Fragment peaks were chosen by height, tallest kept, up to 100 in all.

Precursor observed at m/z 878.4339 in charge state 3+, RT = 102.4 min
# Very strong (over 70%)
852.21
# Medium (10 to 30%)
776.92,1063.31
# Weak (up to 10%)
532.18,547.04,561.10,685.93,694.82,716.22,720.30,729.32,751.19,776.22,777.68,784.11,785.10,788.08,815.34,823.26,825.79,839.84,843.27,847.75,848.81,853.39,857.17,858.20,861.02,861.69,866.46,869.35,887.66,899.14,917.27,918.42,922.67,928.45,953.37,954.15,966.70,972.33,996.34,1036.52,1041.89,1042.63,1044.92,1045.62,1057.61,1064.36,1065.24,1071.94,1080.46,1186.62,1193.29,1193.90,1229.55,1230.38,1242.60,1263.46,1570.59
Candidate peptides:
- [TMT6plex]-EEDIVLEGQQSLPSQTSDWSR (0.90)
Modifications: a TMT 6/10/11-plex tag on the N-terminus | Mass error: -0.8 ppm | Share of listed intensity explained: 25% | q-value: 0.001 | From protein: Protein FAM171B (Fam171b, Q14CH0) | Species: Mus musculus | Residues whose order the peaks leave open: E1-V5, L6-Q10, P13-R21
Matched peaks:
m/z 532.18: y9^2
m/z 685.93: b10^2
m/z 720.30: b11-18^2
m/z 729.32: b11^2
m/z 776.92: b12-18^2
m/z 815.34: b5
m/z 1063.31: y9
m/z 1064.36: y9 isotope
m/z 1570.59: b12

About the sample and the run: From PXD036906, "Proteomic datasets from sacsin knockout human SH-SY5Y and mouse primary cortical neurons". Organism(s): Mus musculus. Digestion: trypsin. MS/MS fragmentation: CID. Fragment m/z values are accurate only to about 0.5.